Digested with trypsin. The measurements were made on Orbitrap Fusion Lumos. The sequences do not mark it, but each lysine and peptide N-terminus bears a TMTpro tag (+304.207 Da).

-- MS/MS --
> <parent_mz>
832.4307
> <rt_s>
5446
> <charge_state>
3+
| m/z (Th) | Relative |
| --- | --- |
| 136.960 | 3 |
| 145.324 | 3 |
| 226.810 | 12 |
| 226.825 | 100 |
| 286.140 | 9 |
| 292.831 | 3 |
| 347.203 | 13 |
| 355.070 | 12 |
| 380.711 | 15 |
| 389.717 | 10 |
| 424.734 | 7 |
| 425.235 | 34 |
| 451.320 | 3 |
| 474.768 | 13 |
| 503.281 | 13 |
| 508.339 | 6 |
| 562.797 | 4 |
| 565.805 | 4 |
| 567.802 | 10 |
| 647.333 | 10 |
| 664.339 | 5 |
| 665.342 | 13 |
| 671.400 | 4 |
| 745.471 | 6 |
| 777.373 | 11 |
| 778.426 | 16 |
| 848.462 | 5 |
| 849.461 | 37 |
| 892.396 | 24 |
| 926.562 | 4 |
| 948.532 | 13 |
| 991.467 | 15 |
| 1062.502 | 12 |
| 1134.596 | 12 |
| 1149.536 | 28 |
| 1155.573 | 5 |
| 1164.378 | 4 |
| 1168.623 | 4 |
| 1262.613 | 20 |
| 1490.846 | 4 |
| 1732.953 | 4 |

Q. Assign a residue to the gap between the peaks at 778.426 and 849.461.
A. Observed difference: 71.035. Matching residue: alanine (A). Residue mass: 71.037.

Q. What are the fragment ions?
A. int VGE 286.140, y3 347.203, b4-H2O 647.333, b4 665.342, y7 777.373, b5 778.426, b6 849.461, y8 892.396, b7 948.532, y9 991.467, y10 1062.502, b9 1134.596, y11 1149.536, y12 1262.613

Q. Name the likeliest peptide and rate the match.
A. DASSIAVGEVISAVDESVDATR
Assignment confidence: 0.99

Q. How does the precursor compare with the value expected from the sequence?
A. Referenced to the computed m/z of 832.4314, the error is -0.8 ppm.

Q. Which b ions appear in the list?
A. b4, b5, b6, b7 and b9.

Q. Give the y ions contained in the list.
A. y3, y7, y8, y9, y10, y11 and y12.